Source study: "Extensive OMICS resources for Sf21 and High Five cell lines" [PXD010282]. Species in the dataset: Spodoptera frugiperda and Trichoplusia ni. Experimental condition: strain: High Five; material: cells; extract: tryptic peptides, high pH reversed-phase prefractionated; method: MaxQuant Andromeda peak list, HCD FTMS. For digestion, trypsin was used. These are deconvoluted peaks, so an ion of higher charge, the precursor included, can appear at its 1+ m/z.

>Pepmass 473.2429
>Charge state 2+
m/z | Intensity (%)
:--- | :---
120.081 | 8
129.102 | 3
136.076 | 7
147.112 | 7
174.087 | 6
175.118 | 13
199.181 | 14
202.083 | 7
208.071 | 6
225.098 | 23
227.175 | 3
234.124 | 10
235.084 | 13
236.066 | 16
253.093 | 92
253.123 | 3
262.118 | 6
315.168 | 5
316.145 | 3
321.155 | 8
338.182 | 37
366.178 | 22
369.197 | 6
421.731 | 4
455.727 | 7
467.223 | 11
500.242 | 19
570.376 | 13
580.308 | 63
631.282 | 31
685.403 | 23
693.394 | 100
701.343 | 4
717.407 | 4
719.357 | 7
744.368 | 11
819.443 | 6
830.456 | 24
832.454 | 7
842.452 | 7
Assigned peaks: 175.118 = y1 +R, 338.182 = y2 +Y, 467.223 = y3 +E, 580.308 = y4 +L, 693.394 = y5 +L, 830.456 = y6 +H, 253.093 = b2 +DH, 366.178 = b3 +L, 321.155 = y2-NH3, 235.084 = b2-H2O, 225.098 = a2, 199.181 = internal-LL-CO, 227.175 = internal-LL, 136.076 = imm Y
Proposed peptide: DHLLEYR
Certainty: firm
Modified residues: none; Elemental formula: C42H64N12O13; Error: -0.4 ppm; Backbone bonds with an ion: 6 of 6; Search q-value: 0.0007; Order not shown by the fragments: none